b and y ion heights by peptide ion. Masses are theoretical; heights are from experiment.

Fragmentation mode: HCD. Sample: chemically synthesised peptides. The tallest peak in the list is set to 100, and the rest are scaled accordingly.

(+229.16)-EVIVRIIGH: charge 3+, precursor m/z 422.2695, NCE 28
156.077	26	y1
213.098	7	y2
326.182	2	y3
359.213	3	b1
413.771	17	b5^2
439.266	2	y4
453.798	2	y8^2
458.281	8	b2
470.313	6	b6^2
526.855	13	b7^2
555.366	100	b8^2
571.365	9	b3
595.367	2	y5
670.434	3	b4
694.436	3	y6
807.520	2	y7
906.588	2	y8

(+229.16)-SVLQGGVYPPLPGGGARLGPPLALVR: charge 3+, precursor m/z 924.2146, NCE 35
175.119	50	y1
317.202	29	b1
416.271	50	b2
529.355	43	b3
657.413	36	b4
714.435	14	b5
715.933	29	y15^2
771.456	43	b6
772.475	7	y16^2
821.002	14	y17^2
822.520	14	y8
869.528	100	y18^2
870.525	79	b7
935.604	14	y9
951.060	43	y19^2
1000.594	7	y20^2
1029.105	21	y21^2
1033.588	79	b8
1057.615	79	y22^2
1121.645	50	y23^2
1178.187	50	y24^2
1192.686	7	b23^2
1227.721	21	y25^2
1249.228	14	b24^2
1298.762	14	b25^2
1340.778	7	b11

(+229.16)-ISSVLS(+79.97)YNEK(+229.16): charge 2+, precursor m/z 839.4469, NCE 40
343.254	28	b1
376.276	39	y1
430.286	100	b2
505.318	11	y2
517.318	27	b3
616.387	20	b4
619.361	8	y3
729.471	9	b5
782.425	7	y4